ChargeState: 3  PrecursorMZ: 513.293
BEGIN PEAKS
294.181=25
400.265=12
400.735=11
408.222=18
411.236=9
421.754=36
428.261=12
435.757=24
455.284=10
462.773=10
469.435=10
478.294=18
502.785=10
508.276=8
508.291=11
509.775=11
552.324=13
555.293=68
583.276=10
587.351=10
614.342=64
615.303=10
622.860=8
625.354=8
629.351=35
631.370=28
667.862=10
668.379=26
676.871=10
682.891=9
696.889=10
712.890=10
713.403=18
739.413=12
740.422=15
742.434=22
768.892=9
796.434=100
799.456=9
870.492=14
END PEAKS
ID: LGRTWKGAIFGGFK
Confidence: high
Elemental formula: C74H112N20O16
Bonds covered: 9 of 13
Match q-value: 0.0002
Residues the ladder does not order: G2-T4, F13-K14
Peak assignments: 294.181 = y(2)+, 400.265 = a(4)+, 408.222 = y(4)+, 411.236 = b(4)-NH3+, 428.261 = b(4)+, 435.757 = b(8)++, 462.773 = y(9)++, 555.293 = y(5)+, 614.342 = b(5)+, 668.379 = y(6)+, 712.890 = y(13)++, 739.413 = y(7)+, 742.434 = b(6)+, 796.434 = y(8)+, 799.456 = b(7)+, 870.492 = b(8)+

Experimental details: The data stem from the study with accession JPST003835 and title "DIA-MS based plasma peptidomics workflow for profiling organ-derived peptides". Source species: Mus musculus. Sample details: material: liver; extract: endogenous peptide extract. The peptides were analyzed without enzymatic digestion. Measured on timsTOF HT.